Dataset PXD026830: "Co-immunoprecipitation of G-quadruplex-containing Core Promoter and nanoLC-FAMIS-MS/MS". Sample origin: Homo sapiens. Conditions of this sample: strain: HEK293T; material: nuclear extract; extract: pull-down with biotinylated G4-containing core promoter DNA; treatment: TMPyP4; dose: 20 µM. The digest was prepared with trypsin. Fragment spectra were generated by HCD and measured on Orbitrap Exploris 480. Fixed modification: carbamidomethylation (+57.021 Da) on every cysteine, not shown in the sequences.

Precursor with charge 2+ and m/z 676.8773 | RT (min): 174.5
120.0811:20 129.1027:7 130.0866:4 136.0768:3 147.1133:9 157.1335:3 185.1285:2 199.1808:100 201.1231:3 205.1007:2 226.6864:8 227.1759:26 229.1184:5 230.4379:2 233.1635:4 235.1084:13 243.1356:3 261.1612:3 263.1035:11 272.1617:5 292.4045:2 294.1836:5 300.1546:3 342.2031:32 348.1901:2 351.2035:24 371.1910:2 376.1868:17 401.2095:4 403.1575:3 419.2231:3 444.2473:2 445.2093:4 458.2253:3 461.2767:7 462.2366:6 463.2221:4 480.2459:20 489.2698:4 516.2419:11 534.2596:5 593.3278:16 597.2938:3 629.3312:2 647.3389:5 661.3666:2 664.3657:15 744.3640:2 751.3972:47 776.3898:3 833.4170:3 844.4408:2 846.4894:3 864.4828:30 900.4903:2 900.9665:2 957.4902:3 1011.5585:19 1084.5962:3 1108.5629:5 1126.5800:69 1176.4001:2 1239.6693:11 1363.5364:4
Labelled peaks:
| m/z | ion |
|---|---|
| 147.1133 | y(1) |
| 294.1836 | y(2) |
| 351.2035 | y(3) |
| 480.2459 | y(4) |
| 593.3278 | y(5) |
| 664.3657 | y(6) |
| 751.3972 | y(7) |
| 864.4828 | y(8) |
| 1011.5585 | y(9) |
| 1126.5800 | y(10) |
| 1239.6693 | y(11) |
| 227.1759 | b(2) |
| 342.2031 | b(3) |
| 489.2698 | b(4) |
| 129.1027 | y(1)-H2O |
| 130.0866 | y(1)-NH3 |
| 462.2366 | y(4)-H2O |
| 463.2221 | y(4)-NH3 |
| 647.3389 | y(6)-NH3 |
| 1108.5629 | y(10)-H2O |
| 199.1808 | a(2) |
| 461.2767 | a(4) |
| 157.1335 | int AL-CO |
| 185.1285 | int AL |
| 201.1231 | int LS |
| 229.1184 | int ID |
| 233.1635 | int FL-CO |
| 235.1084 | int DF-CO |
| 243.1356 | int LE |
| 261.1612 | int FL |
| 263.1035 | int DF |
| 272.1617 | int LSA |
| 300.1546 | int LEG |
| 348.1901 | int FLS |
| 371.1910 | int ALEG |
| 376.1868 | int IDF |
| 120.0811 | imm F |
Best hit: IIDFLSALEGFK
Posterior probability: 99%
Modifications: none
Calculated mass: 1351.7388 Da
Mass error: +1.0 ppm
Intensity explained: 87%
Bonds covered: 11 of 11
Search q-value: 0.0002
From protein: DNA mismatch repair protein Msh6 (MSH6, P52701)
Location: 855-866
Organism: Homo sapiens
Observed mass: 1351.740 Da
Residues the ladder does not order: none